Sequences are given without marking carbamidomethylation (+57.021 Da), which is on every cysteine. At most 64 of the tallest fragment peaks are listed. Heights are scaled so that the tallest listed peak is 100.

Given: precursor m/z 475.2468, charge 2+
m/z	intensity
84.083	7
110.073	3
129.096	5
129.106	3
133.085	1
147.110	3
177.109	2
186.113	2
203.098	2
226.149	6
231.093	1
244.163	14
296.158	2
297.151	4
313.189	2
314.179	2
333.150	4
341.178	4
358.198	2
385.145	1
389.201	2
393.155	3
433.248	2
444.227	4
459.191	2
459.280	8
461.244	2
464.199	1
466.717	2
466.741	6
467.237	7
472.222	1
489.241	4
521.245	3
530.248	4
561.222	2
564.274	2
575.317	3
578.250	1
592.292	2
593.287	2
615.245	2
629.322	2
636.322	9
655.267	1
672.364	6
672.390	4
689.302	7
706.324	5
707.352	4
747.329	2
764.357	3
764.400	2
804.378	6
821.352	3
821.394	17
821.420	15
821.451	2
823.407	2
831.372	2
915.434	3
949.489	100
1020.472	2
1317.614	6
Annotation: 147.110 is y1, 244.163 is y2, 297.151 is b3-17, 314.179 is b3, 333.150 is internal-GQF, 341.178 is y3-17, 358.198 is y3, 393.155 is internal-FMN, 444.227 is b4-17, 461.244 is b4, 466.741 is p-17(2+), 472.222 is y4-17, 489.241 is y4, 592.292 is b5, 636.322 is y5, 689.302 is b6-17, 706.324 is b6, 747.329 is y6-17, 764.357 is y6, 804.378 is y7-17, 821.394 is y7, 949.489 is p
Proposed sequence: KGQFMNPK
Certainty: firm, 99%
Formula: C42H68N12O11S | Intensity explained: 60% | Cleavages seen: 7 of 7 | Source protein: 2-dehydro-3-deoxyphosphooctonate aldolase (kdsA, P56060) | Protein's organism: Helicobacter pylori | Measured neutral mass: 948.479 Da | Residues whose order the peaks leave open: none

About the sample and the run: Sample conditions: organism: Helicobacter pylori. Peptides were produced with trypsin as the protease.